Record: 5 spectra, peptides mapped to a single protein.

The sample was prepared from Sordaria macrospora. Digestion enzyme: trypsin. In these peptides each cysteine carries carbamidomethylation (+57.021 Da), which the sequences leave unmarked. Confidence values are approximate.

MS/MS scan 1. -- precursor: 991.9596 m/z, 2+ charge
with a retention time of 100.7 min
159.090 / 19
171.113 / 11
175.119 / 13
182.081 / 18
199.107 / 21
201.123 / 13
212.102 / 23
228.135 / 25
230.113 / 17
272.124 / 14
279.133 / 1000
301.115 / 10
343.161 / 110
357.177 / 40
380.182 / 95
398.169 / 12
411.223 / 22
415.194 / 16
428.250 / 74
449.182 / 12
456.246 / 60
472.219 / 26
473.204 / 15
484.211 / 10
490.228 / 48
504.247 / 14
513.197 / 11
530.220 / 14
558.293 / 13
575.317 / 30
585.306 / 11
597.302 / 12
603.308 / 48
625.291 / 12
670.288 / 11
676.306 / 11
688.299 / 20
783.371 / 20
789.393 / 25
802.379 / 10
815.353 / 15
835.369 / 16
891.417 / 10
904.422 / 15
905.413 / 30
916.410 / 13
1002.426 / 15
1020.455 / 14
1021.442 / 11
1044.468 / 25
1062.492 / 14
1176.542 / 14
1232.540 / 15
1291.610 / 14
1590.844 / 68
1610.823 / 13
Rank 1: AGVDIFWDGTLDGQQTPY, 99%
Peak annotations: W immonium at 159.090 | int(TP-28) at 171.113 | y1 at 182.081 | int(TP) at 199.107 | int(QT-18) at 212.102 | b3 at 228.135 | int(QT) at 230.113 | int(GVD) at 272.124 | y2 at 279.133 | int(DGQ) at 301.115 | b4 at 343.161 | y3 at 380.182 | int(GQQT) at 415.194 | a5 at 428.250 | int(FWD) at 449.182 | b5 at 456.246 | y4-18 at 490.228 | a6 at 575.317 | b6-18 at 585.306 | b6 at 603.308 | b7 at 789.393 | b8 at 904.422 | b10 at 1062.492

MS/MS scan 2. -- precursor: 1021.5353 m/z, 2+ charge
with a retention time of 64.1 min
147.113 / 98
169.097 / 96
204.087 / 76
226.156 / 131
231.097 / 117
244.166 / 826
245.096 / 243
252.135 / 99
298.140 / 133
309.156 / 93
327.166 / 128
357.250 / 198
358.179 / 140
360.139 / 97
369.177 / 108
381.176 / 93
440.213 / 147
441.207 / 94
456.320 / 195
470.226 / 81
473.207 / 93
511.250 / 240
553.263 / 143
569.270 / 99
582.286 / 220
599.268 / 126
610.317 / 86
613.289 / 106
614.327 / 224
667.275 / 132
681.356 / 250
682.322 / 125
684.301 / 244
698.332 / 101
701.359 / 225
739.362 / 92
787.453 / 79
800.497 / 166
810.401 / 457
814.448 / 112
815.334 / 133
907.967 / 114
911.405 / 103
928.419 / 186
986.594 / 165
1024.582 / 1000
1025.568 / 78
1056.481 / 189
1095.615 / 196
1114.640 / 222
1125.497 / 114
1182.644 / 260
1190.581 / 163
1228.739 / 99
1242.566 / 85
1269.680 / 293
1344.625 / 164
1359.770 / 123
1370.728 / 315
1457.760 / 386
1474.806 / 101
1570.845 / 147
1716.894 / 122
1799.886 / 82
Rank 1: PTQNQDMIQSVTGSVVIPK, 99%
Peak annotations: y1 at 147.113 | y2-18 at 226.156 | y2 at 244.166 | b3-18 at 309.156 | b3 at 327.166 | y3 at 357.250 | b4 at 441.207 | y4 at 456.320 | b5 at 569.270 | b6-17 at 667.275 | b6 at 684.301 | y8 at 800.497 | b7 at 815.334 | b8-17 at 911.405 | b8 at 928.419 | y10 at 986.594 | b9 at 1056.481 | y11 at 1114.640 | b10-18 at 1125.497 | b11 at 1242.566

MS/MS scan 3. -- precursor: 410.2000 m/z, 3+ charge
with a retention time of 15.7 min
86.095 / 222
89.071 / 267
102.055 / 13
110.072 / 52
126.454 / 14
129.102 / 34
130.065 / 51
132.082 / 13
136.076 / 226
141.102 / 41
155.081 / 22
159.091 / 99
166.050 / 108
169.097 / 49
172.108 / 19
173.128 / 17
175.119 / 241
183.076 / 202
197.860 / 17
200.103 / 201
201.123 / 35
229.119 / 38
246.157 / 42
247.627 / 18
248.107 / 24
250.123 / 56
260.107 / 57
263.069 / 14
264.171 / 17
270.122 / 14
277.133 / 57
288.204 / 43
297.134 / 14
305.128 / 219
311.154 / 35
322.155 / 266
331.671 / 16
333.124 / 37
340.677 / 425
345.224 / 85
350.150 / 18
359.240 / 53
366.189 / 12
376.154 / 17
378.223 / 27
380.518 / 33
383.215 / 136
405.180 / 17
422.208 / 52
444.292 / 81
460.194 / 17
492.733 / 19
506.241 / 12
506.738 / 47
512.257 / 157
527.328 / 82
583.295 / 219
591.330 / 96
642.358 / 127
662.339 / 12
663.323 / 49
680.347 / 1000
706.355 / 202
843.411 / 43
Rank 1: AQWYPAEHAR, 99%
Peak annotations: E immonium at 102.055 | H immonium at 110.072 | Y immonium at 136.076 | int(PA-28) at 141.102 | W immonium at 159.091 | int(PA) at 169.097 | a2 at 172.108 | y1 at 175.119 | b2-17 at 183.076 | b2 at 200.103 | y2 at 246.157 | y4-18(2+) at 247.627 | int(WY-28) at 322.155 | y6-18(2+) at 331.671 | y6(2+) at 340.677 | int(WY) at 350.150 | y3-17 at 366.189 | y3 at 383.215 | y7(2+) at 422.208 | y8-18(2+) at 506.241 | y8-17(2+) at 506.738 | y4 at 512.257 | y5 at 583.295 | y6-18 at 662.339 | y6-17 at 663.323 | y6 at 680.347 | y7 at 843.411

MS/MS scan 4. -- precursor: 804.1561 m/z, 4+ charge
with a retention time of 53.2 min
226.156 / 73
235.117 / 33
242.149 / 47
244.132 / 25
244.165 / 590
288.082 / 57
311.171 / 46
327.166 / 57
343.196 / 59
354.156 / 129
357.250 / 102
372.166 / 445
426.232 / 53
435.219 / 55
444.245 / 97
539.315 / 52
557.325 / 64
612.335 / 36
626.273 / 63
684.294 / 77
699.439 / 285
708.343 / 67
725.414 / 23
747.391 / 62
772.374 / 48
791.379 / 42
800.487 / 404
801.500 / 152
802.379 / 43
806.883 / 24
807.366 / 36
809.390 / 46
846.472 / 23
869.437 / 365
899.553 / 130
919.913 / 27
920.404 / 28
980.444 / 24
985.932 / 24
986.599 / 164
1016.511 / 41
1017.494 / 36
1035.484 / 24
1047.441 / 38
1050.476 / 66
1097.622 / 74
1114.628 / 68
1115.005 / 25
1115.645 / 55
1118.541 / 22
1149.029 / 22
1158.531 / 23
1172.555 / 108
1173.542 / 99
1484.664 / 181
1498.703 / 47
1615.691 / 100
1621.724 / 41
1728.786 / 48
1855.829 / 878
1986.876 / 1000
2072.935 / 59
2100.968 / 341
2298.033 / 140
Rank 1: AYHPPAATPEHPTQNQDMIQSVTGSVVIPK, 99%
Peak annotations: y2-18 at 226.156 | b4(2+) at 235.117 | int(IQ) at 242.149 | y2 at 244.165 | int(PTQ) at 327.166 | int(GSVV) at 343.196 | b3-18 at 354.156 | y3 at 357.250 | b3 at 372.166 | int(PTQNQD) at 684.294 | y7 at 699.439 | b7 at 708.343 | b8-18 at 791.379 | y8 at 800.487 | b15(2+) at 806.883 | b8 at 809.390 | y9 at 899.553 | b17-17(2+) at 919.913 | y10 at 986.599 | b10-18 at 1017.494 | b10 at 1035.484 | b19(2+) at 1050.476 | y11-17 at 1097.622 | y11 at 1114.628 | b21-18(2+) at 1149.029 | b11 at 1172.555 | b14 at 1498.703 | b17 at 1855.829 | b18 at 1986.876 | b21-17 at 2298.033

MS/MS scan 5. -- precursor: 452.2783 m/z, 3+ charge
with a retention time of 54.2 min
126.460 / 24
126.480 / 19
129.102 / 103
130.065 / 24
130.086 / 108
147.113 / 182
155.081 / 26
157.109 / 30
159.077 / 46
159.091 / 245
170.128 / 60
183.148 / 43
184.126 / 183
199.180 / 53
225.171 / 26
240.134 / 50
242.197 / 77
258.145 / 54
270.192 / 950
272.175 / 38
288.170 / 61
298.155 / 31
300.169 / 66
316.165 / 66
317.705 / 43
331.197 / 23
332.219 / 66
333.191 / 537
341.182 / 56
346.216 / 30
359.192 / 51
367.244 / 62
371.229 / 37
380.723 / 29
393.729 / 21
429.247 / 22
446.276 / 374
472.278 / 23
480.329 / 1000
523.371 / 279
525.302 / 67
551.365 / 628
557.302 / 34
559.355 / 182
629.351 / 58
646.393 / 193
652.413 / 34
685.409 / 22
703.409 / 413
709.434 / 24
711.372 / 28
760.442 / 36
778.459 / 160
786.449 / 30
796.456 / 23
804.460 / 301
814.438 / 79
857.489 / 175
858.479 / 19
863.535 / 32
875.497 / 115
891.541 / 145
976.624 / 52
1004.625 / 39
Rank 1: RIPIATGSLIWK, 99%
Peak annotations: y1-18 at 129.102 | y1-17 at 130.086 | y1 at 147.113 | int(TG) at 159.077 | W immonium at 159.091 | b3(2+) at 184.126 | int(GSL-18) at 240.134 | a2 at 242.197 | int(GSL) at 258.145 | b2 at 270.192 | int(IW-28) at 272.175 | int(IW) at 300.169 | y2-17 at 316.165 | b6-18(2+) at 317.705 | y2 at 333.191 | b7-18(2+) at 346.216 | int(TGSL) at 359.192 | b3 at 367.244 | int(GSLI) at 371.229 | y7-18(2+) at 393.729 | y3-17 at 429.247 | y3 at 446.276 | b4 at 480.329 | a5 at 523.371 | b5 at 551.365 | y4 at 559.355 | y5 at 646.393 | b6 at 652.413 | y6-18 at 685.409 | y6 at 703.409 | b7 at 709.434 | b8-18 at 778.459 | y7-18 at 786.449 | y7 at 804.460 | y8-18 at 857.489 | y8 at 875.497 | b9-18 at 891.541 | b10-18 at 1004.625

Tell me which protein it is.
Uncharacterized protein (SMACR_04390, A0A8S8ZSW1).

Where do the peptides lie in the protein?
AYHPPAATPEHPTQNQDMIQSVTGSVVIPK (69-98), PTQNQDMIQSVTGSVVIPK (80-98), AGVDIFWDGTLDGQQTPY (150-167), AQWYPAEHAR (170-179), RIPIATGSLIWK (205-216).

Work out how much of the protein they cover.
The sequence coverage is 70 of 311 residues, equal to 23%.